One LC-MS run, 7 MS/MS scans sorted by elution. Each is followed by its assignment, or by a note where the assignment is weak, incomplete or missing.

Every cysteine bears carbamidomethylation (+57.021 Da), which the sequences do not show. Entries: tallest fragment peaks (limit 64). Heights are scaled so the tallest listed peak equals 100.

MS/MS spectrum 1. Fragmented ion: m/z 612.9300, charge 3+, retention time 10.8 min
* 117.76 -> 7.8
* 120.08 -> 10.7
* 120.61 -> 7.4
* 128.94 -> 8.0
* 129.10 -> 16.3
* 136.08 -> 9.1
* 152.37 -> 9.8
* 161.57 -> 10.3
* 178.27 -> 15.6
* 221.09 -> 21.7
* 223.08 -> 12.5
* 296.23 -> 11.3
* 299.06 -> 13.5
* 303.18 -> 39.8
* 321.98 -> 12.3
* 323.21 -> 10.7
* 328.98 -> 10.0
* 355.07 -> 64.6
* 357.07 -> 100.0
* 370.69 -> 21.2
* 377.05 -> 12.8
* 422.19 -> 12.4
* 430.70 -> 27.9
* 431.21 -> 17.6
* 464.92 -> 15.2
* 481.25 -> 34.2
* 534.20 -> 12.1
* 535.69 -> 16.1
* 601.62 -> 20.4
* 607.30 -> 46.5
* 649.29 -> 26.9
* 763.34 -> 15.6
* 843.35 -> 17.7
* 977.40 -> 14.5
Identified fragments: 303.18 -> y2 +QR; 649.29 -> y6; 763.34 -> y7 +N; 430.70 -> y8(2+) +P; 977.40 -> b9; 422.19 -> y8-17(2+); 120.08 -> immonium F
Proposed peptide: STSHTSDFNPNSGSDQR
Reliability: 0.90
Lower-ranked matches: none
Modified residues: none
Calculated monoisotopic mass: 1835.7670 Da
Bond coverage: 4 of 16
Order taken from the database: S1-N9, S12-D15, Q16-R17

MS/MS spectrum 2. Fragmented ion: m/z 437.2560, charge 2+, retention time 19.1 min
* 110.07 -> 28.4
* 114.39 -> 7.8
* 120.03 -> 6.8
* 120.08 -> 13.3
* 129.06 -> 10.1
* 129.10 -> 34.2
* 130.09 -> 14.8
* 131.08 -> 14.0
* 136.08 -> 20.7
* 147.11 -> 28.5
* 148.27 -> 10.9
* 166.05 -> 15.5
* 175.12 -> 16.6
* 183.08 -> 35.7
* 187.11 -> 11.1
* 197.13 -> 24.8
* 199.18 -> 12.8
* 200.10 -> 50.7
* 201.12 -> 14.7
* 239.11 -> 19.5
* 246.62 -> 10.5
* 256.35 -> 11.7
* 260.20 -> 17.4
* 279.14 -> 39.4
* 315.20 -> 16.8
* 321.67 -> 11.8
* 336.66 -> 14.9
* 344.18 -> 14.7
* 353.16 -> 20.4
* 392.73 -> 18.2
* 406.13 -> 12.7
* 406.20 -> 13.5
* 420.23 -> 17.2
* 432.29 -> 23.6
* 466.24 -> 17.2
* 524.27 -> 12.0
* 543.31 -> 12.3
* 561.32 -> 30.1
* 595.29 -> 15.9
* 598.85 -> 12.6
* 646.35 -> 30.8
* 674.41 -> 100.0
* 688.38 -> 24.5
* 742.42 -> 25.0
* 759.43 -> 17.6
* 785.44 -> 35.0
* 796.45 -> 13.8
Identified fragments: 147.11 -> y1 +K; 260.20 -> y2 +L; 432.29 -> y4 +TA; 561.32 -> y5 +E; 674.41 -> y6 +L; 200.10 -> b2 +AQ; 129.10 -> y1-18; 130.09 -> y1-17; 543.31 -> y5-18; 785.44 -> y7-17; 392.73 -> y7-18(2+); 183.08 -> b2-17; 344.18 -> int LET
Proposed peptide: AQLETALK
Reliability: 0.90
Lower-ranked matches: none
Modified residues: none
Calculated monoisotopic mass: 872.4967 Da
Bond coverage: 5 of 7
Order taken from the database: A1-Q2, T5-A6

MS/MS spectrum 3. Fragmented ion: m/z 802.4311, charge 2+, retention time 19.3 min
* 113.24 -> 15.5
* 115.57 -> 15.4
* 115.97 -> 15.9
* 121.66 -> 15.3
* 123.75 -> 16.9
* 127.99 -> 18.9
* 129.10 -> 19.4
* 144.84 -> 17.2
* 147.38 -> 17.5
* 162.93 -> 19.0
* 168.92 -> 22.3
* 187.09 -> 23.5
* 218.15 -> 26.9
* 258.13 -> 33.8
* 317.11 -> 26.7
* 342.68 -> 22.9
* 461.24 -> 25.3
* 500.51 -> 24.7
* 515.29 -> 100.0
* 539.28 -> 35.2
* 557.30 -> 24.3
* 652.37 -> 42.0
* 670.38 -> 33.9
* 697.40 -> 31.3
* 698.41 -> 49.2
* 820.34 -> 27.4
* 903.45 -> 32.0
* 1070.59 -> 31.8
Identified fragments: none
Proposed peptide: unknown

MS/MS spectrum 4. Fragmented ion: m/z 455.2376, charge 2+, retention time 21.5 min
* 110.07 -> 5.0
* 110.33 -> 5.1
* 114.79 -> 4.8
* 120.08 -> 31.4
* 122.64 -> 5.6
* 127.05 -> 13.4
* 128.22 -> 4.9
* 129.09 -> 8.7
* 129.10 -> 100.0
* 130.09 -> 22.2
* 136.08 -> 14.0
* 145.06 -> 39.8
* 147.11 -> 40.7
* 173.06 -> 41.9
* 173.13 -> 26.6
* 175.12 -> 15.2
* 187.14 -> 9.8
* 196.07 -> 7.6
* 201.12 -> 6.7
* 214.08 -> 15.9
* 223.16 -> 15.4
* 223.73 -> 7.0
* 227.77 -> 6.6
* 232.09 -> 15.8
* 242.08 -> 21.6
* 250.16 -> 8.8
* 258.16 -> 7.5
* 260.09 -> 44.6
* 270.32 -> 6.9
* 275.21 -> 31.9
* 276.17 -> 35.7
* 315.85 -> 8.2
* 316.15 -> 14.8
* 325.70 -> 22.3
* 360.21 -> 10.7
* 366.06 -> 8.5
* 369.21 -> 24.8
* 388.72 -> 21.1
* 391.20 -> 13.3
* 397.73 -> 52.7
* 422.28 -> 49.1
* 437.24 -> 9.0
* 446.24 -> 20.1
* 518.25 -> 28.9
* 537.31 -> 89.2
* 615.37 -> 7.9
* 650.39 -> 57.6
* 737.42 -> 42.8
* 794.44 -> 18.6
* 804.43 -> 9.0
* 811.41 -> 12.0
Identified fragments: none
Proposed peptide: no peptide assigned

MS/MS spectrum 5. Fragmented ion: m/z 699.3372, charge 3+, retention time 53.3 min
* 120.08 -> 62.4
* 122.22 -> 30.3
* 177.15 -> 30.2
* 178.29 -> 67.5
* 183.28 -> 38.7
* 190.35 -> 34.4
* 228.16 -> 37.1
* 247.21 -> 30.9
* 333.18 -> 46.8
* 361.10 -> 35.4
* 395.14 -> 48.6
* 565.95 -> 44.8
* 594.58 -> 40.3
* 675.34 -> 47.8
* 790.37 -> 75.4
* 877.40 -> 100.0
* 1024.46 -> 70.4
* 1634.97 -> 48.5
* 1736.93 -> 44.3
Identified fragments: 333.18 -> y3 +GEK; 675.34 -> y6 +VNE; 790.37 -> y7 +D; 877.40 -> y8 +S; 1024.46 -> y9 +F; 120.08 -> immonium F
Proposed peptide: EKTITQIEEFSDVNEGEK
Reliability: 0.90
Lower-ranked matches: none
Modified residues: none
Calculated monoisotopic mass: 2094.9957 Da
Bond coverage: 5 of 17
Order taken from the database: E1-E9, V13-E15, G16-K18

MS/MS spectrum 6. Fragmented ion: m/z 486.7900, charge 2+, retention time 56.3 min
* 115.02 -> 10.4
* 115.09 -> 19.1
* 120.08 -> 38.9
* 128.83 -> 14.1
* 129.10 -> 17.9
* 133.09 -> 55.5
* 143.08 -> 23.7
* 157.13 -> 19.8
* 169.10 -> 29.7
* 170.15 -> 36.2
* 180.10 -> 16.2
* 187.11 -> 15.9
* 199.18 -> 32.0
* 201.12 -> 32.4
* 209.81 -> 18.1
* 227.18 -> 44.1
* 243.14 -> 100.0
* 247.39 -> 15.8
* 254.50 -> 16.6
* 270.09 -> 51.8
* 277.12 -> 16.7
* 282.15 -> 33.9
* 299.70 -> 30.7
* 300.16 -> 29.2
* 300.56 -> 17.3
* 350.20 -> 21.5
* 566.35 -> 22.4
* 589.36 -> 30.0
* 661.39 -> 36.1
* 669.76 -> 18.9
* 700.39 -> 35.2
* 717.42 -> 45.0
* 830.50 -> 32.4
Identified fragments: 589.36 -> y5; 717.42 -> y6 +Q; 830.50 -> y7 +L; 143.08 -> b2 +AA; 129.10 -> y1-18; 700.39 -> y6-17; 350.20 -> y6-18(2+); 115.09 -> a2
Proposed peptide: AALQELLSK
Reliability: 0.70
Lower-ranked matches: none

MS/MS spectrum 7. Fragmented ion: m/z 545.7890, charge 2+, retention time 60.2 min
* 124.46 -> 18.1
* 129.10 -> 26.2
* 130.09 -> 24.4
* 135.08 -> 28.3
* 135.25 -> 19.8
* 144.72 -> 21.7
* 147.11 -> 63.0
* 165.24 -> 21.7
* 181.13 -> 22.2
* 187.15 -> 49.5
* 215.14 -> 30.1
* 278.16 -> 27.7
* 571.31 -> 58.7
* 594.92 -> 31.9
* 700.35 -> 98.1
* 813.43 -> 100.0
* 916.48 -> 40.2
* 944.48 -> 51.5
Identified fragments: 147.11 -> y1 +K; 278.16 -> y2 +M; 571.31 -> b4; 700.35 -> b5 +E; 813.43 -> b6 +L; 944.48 -> b7 +M; 129.10 -> y1-18; 130.09 -> y1-17; 916.48 -> y7-18
Proposed peptide: RLWDELMK
Reliability: 0.85
Lower-ranked matches: none
Modified residues: none
Calculated monoisotopic mass: 1089.5641 Da
Bond coverage: 4 of 7
Order taken from the database: R1-D4

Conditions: In terms of species, the sample is from Homo sapiens. Experimental condition: strain: RPMI8226; material: myeloma cell line immunoprecipitate; genotype: transfected with HA-EZH2 plasmid; treatment: anti-HA immunoprecipitation (bait HA-EZH2); extract: anti-HA immunoprecipitate, SDS-PAGE gel band, trypsin digest. Proteins were cut into peptides with trypsin. Instrument: LTQ Orbitrap; fragmentation: HCD.